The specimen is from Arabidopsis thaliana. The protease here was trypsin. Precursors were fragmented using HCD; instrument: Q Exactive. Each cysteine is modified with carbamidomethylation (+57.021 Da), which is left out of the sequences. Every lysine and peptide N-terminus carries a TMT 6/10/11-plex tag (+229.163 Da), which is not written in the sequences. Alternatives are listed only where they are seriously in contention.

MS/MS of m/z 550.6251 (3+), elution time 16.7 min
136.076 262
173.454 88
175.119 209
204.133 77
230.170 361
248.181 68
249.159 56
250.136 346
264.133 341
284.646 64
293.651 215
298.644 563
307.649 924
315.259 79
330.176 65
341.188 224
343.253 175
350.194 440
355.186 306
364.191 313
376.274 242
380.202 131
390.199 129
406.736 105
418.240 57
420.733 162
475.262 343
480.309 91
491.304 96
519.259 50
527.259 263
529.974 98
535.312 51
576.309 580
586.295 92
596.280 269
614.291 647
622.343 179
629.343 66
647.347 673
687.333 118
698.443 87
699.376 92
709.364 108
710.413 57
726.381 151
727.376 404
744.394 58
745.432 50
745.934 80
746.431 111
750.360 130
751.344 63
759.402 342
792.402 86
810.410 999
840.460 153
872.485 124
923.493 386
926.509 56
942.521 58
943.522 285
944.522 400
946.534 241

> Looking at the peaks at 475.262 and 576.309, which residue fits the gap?
Peak-to-peak difference 101.047; matches threonine (T), residue mass 101.048.

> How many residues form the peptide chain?
13 residues long.

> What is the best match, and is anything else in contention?
CHSIIYATGATAR (confident, 99%)

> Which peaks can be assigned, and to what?
136.076,immonium Y
175.119,y1
230.170,tag ion
264.133,b2++
298.644,b3-H2O++
307.649,b3++
330.176,y3-NH3
355.186,b4-H2O++
364.191,b4++
390.199,b1
418.240,y4
420.733,b5++
475.262,y5
527.259,b2
576.309,y6
586.295,a3
596.280,b3-H2O
614.291,b3
647.347,y7
699.376,a4
709.364,b4-H2O
727.376,b4
792.402,y8-H2O
810.410,y8
840.460,b5
923.493,y9

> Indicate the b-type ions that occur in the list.
b1, b2, b3, b4 and b5.

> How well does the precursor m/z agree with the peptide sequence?
Computed m/z 550.6259, giving -1.4 ppm error.